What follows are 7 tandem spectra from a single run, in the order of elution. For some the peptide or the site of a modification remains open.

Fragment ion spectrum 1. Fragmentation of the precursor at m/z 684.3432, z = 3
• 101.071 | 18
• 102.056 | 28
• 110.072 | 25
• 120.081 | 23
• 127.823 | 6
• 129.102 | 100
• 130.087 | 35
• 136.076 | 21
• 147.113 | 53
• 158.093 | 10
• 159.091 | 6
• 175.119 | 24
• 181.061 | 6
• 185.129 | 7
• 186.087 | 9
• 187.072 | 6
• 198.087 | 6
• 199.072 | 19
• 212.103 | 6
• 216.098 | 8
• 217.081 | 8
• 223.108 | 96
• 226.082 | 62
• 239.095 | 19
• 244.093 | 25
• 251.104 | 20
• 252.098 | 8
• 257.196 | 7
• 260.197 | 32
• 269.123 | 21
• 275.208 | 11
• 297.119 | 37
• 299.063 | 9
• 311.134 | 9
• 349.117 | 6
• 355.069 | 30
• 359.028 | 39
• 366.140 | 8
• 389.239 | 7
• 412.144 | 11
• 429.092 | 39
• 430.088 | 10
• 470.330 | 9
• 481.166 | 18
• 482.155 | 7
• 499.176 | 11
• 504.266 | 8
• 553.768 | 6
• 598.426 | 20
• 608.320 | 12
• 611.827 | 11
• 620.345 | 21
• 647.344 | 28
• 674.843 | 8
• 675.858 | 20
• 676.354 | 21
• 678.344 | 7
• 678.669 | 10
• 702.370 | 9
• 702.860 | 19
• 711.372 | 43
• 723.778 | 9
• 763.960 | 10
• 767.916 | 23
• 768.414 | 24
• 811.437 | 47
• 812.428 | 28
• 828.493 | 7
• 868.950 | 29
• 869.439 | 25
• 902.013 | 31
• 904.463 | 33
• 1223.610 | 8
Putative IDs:
- ENADSLQASLRPH(cam)ADELK, 0.65
Observed mass: 2050.008 Da
Annotated peaks: 129.102 y1-18, 226.082 b2-18, 147.113 y1, 811.437 y14^2, 711.372 y12^2, 297.119 b3-18, 130.087 y1-17, 904.463 y16^2, 260.197 y2, 868.950 y15^2, 102.056 a1, 647.344 y11^2, 110.072 imm. H, 244.093 b2, 768.414 y13^2 13C, 767.916 y13^2, 702.860 y12-17^2, 101.071 imm. Q, 611.827 y10^2, 499.176 b5-18, 412.144 b4-18, 158.093 int(NA-28), 678.669 precursor-17^3, 702.370 y12-18^2, 186.087 int(NA), 504.266 y4, 216.098 a2, 678.344 precursor-18^3, 389.239 y3, 187.072 int(AD)

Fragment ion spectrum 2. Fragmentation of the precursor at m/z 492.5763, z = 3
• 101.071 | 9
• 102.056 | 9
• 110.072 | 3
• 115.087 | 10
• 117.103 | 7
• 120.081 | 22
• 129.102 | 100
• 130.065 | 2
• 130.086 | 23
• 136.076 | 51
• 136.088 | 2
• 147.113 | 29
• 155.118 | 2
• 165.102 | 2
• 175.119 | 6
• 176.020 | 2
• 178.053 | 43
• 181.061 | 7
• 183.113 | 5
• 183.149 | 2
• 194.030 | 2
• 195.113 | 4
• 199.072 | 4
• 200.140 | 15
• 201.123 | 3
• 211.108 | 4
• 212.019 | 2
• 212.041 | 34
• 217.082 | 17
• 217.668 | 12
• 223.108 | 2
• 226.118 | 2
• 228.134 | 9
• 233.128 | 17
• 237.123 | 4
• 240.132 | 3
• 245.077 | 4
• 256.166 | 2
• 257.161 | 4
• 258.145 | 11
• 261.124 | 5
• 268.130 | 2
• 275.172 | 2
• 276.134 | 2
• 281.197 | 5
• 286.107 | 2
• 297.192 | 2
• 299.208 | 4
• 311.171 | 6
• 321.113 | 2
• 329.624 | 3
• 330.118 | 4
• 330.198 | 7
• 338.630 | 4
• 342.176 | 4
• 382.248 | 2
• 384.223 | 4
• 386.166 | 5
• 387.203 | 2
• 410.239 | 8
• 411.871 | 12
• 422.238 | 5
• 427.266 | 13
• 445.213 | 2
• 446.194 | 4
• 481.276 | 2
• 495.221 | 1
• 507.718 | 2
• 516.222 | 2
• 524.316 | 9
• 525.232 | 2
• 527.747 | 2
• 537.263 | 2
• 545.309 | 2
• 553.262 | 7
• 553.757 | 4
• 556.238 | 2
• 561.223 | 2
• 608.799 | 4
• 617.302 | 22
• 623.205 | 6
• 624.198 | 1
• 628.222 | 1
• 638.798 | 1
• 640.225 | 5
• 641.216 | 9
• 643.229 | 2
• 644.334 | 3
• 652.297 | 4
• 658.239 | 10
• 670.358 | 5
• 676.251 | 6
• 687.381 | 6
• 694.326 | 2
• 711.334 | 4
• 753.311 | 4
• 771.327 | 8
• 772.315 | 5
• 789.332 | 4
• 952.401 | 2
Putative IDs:
- AKVQPYLDDFQK + an aluminium ion in place of three protons (+23.958 Da) (site open), 0.90
Observed mass: 1474.707 Da
Annotated peaks: 129.102 y1-18, 136.076 imm. Y, 147.113 y1, 130.086 y1-17, 120.081 imm. F, 200.140 b2, 427.266 b4, 258.145 y2-17, 658.239 y5-18, 524.316 b5, 101.071 imm. Q, 410.239 b4-17, 771.327 y6-18, 676.251 y5, 687.381 b6, 422.238 y3, 386.166 y6-18^2, 670.358 b6-17, 281.197 b3-18, 772.315 y6-17, 183.113 b2-17, 299.208 b3, 789.332 y6, 257.161 y2-18, 338.630 y5^2, 330.118 y5-17^2, 329.624 y5-18^2, 275.172 y2, 525.232 y8^2, 527.747 b9^2, 516.222 y8-18^2, 952.401 y7, 561.223 y4, 694.326 y11-17^2, 638.798 y10^2, 628.222 int(PYLDD(al))

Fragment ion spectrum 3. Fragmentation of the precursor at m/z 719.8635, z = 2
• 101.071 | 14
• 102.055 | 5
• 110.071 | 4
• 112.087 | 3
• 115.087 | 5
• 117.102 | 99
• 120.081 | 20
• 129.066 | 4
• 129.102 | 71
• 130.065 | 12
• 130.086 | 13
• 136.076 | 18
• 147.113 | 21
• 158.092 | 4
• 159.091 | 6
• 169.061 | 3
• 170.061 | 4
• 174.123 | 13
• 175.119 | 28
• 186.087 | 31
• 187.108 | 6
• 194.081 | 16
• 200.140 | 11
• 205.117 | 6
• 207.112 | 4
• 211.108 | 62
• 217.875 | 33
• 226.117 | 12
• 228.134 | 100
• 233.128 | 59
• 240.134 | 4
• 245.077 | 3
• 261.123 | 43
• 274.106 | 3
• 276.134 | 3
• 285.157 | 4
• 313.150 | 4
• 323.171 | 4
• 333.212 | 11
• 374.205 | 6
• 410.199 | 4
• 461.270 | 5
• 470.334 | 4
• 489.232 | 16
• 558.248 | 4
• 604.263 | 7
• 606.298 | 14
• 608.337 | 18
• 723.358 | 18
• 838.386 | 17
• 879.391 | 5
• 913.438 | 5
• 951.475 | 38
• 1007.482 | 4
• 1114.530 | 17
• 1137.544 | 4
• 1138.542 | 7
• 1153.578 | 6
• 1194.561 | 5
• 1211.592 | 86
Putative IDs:
- VQPYLDDFQK(cm)K, 0.75
Observed mass: 1437.712 Da
Annotated peaks: 228.134 b2, 1211.592 y9, 129.102 y1-18, 211.108 b2-17, 233.128 int(PY-28), 261.123 int(PY), 951.475 y7, 147.113 y1, 120.081 imm. F, 723.358 y5, 608.337 y4, 136.076 imm. Y, 1114.530 y8, 838.386 y6, 489.232 int(PYLD), 606.298 y9^2, 101.071 imm. Q, 130.086 y1-17, 226.117 int(QP), 333.212 y2, 200.140 a2, 604.263 int(PYLDD), 374.205 int(PYL), 461.270 y3, 1194.561 y9-17, 276.134 int(FQ)

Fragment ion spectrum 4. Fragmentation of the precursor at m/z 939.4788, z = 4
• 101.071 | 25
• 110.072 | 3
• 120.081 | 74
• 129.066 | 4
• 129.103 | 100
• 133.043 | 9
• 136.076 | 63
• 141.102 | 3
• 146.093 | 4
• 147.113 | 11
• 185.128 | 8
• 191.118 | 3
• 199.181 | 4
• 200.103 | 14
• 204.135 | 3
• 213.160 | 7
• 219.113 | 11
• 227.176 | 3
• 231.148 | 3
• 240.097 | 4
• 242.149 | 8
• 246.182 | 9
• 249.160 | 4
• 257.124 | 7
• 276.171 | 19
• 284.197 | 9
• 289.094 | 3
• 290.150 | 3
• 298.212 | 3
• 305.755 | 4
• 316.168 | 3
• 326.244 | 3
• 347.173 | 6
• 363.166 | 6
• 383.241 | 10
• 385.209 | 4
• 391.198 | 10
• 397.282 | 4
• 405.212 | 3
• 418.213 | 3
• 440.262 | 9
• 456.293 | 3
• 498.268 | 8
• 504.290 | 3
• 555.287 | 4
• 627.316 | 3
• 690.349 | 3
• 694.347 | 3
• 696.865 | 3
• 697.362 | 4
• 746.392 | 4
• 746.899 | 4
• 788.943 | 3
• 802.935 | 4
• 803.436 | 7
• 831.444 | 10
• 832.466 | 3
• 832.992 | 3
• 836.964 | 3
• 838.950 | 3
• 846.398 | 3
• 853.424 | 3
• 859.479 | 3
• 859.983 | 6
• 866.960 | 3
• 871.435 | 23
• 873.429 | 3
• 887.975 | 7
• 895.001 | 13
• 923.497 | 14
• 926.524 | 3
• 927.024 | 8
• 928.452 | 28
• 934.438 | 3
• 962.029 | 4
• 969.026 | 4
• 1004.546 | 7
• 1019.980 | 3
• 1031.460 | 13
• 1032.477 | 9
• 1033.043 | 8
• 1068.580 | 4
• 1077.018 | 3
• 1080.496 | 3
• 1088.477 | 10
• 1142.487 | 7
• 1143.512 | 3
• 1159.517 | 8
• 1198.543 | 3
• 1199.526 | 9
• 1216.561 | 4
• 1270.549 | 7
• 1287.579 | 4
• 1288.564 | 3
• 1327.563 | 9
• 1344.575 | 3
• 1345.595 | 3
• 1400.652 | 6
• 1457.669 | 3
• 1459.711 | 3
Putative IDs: no reliable match
Observed mass: 3753.886 Da

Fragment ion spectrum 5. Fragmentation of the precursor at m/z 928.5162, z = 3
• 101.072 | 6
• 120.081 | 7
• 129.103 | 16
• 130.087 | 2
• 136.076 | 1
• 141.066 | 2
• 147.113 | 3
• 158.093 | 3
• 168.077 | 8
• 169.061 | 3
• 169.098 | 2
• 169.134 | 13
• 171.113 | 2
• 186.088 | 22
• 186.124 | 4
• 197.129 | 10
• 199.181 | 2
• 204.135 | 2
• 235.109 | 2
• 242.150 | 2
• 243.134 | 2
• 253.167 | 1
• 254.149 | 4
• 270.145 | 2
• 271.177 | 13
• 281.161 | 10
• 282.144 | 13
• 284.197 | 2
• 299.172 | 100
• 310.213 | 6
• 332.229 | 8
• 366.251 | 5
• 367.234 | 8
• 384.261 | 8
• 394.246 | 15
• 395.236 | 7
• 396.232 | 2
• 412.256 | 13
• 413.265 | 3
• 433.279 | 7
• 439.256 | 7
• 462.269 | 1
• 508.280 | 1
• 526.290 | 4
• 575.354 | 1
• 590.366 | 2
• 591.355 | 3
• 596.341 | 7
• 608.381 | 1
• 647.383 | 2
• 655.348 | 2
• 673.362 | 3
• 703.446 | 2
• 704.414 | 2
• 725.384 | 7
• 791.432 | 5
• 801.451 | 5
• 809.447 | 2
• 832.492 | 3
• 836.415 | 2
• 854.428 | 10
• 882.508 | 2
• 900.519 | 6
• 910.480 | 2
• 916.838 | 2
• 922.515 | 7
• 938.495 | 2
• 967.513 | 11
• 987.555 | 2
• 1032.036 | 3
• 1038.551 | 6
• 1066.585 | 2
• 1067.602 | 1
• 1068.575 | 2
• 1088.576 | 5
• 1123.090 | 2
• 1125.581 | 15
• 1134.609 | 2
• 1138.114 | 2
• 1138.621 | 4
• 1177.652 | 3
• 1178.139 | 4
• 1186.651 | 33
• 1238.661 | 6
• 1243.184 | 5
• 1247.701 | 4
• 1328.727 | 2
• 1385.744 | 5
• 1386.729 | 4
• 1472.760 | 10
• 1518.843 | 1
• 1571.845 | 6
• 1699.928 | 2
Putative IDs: unknown
Observed mass: 2782.527 Da

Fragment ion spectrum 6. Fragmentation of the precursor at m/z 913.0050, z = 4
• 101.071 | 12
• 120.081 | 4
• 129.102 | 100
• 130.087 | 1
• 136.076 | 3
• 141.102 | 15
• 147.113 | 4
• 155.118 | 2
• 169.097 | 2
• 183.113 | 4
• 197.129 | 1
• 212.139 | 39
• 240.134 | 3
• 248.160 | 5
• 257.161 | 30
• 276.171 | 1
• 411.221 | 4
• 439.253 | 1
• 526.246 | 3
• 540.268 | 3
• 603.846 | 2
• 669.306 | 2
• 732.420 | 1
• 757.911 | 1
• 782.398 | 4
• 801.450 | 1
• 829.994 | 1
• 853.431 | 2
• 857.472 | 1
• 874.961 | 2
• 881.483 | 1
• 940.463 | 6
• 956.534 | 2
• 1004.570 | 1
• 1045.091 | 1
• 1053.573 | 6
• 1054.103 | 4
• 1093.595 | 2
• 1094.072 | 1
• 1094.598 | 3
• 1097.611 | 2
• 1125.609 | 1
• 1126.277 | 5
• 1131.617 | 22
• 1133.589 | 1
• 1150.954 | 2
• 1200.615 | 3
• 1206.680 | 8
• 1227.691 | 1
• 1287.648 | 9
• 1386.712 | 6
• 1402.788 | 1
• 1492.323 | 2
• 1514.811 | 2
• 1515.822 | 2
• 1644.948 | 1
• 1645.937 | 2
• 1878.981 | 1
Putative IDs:
- (cam)-AKPALEDLRQGLLPVLESFKVSFLSALEEYTK, 0.50
- AK(cam)PALEDLRQGLLPVLESFKVSFLSALEEYTK, 0.20
Observed mass: 3647.991 Da
Annotated peaks (top candidate): 129.102 y1-18, 257.161 b2, 1131.617 y30^3, 101.071 a1, 1287.648 y11, 1386.712 y12, 940.463 y8, 248.160 y2, 411.221 y3, 782.398 b7, 120.081 b2-18^2, 147.113 y1, 540.268 y4, 136.076 imm. Y, 1200.615 y10, 240.134 b2-17, 853.431 y7, 956.534 b26^3, 669.306 y5, 1515.822 y13 13C, 169.097 b3-17^2, 874.961 y15^2, 1514.811 y13, 757.911 y13^2, 439.253 int(PVLE), 1094.072 y19^2, 130.087 y1-17, 829.994 b15^2

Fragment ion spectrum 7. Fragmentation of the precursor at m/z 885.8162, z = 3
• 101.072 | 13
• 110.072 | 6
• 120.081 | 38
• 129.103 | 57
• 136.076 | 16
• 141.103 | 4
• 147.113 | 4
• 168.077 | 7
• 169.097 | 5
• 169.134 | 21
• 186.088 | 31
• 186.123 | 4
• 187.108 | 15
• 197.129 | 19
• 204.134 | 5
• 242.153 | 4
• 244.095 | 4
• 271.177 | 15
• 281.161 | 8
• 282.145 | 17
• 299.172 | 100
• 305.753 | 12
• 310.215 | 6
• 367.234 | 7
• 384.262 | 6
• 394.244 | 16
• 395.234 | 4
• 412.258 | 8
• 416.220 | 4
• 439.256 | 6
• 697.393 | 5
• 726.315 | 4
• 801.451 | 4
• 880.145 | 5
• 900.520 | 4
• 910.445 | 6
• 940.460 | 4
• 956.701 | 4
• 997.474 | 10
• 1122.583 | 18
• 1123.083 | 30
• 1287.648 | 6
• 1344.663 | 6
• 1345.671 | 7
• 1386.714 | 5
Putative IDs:
- QGLLPVLESFK(cam)VSFLSALEEYTK, 0.15
- QGLLPVLE(cam)SFKVSFLSALEEYTK, 0.15
Observed mass: 2654.427 Da
Annotated peaks (top candidate): 299.172 b3, 129.103 y1-18, 120.081 imm. F, 186.088 b2, 1123.083 y19^2 13C, 169.134 int(PV-28), 197.129 int(PV), 1122.583 y19^2, 282.145 b3-17, 394.244 b4-18, 136.076 imm. Y, 271.177 a3, 187.108 int(VS), 101.072 a1, 281.161 b3-18, 412.258 b4, 168.077 b2-18, 384.262 a4, 1287.648 y11, 439.256 int(PVLE), 310.215 int(LPV), 169.097 int(VS-18), 1386.714 y12, 880.145 precursor-17^3, 395.234 b4-17, 147.113 y1, 940.460 y8

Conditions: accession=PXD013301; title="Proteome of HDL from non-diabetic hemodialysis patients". The origin of the sample is Homo sapiens. Sample conditions: material: HDL from plasma; clinical group: hemodialysis, non-diabetic. Cleaved with trypsin. Data were collected on Q Exactive.